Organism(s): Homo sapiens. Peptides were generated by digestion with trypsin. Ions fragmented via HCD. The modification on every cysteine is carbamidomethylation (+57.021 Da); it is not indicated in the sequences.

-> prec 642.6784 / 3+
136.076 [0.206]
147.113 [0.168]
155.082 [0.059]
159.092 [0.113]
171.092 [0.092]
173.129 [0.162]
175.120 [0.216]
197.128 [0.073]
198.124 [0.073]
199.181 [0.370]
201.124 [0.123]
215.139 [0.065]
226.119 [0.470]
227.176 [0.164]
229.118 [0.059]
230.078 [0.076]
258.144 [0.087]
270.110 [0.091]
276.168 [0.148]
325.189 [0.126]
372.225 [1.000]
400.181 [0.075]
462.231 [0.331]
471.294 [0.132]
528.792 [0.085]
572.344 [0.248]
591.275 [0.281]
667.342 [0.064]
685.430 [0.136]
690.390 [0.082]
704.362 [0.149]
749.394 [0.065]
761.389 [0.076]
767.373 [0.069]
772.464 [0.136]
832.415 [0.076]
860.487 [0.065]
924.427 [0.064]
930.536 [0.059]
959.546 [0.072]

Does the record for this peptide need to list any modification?
The answer is no.

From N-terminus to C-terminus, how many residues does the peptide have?
Number of residues: 19.

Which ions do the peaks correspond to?
y1 at 147.113, internal GP at 155.082, internal SI-CO at 173.129, internal VP at 197.128, internal PQ-CO at 198.124, a2 at 199.181, internal SI at 201.124, internal IT at 215.139, internal PQ at 226.119, b2 at 227.176, internal VE at 229.118, y2-NH3 at 258.144, internal PGD at 270.110, internal VPQ at 325.189, y3 at 372.225, y4 at 471.294, y5 at 572.344, b7 at 667.342, y6 at 685.430, b8-NH3 at 749.394, y7 at 772.464, y9 at 930.536

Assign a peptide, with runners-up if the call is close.
LLNGPGDVETGTSITVPQK, high, 99%

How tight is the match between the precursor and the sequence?
We calculate m/z 642.6775, so the error is +1.5 ppm.

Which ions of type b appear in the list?
b2 and b7.